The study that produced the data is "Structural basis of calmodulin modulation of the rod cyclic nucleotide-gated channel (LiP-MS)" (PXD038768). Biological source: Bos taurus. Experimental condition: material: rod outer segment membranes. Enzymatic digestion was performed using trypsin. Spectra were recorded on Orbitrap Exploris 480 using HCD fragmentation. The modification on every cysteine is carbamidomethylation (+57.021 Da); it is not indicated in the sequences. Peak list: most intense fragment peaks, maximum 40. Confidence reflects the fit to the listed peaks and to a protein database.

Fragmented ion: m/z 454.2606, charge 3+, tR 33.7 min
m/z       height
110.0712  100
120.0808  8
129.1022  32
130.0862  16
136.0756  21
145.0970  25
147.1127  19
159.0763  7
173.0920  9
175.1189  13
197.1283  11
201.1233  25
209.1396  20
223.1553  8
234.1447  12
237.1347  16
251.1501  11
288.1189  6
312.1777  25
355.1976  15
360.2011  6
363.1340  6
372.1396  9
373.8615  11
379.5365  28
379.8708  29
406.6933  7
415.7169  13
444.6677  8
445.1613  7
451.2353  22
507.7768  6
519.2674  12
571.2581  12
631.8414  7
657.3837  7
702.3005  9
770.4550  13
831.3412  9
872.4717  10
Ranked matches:
1. HVISQHQALLSK, 0.99
Elemental formula: C60H101N19O17
Error: -1.7 ppm
Protein: ATP synthase F(1) complex subunit alpha, mitochondrial (ATP5F1A, P19483)
Observed mass: 1359.760 Da
Peak annotations:
- imm H, 110.0712
- y1-H2O, 129.1022
- y1-NH3, 130.0862
- y1, 147.1127
- a2, 209.1396
- y2, 234.1447
- b2, 237.1347
- b7^2+, 415.7169
- b8^2+, 451.2353
- b9^2+, 507.7768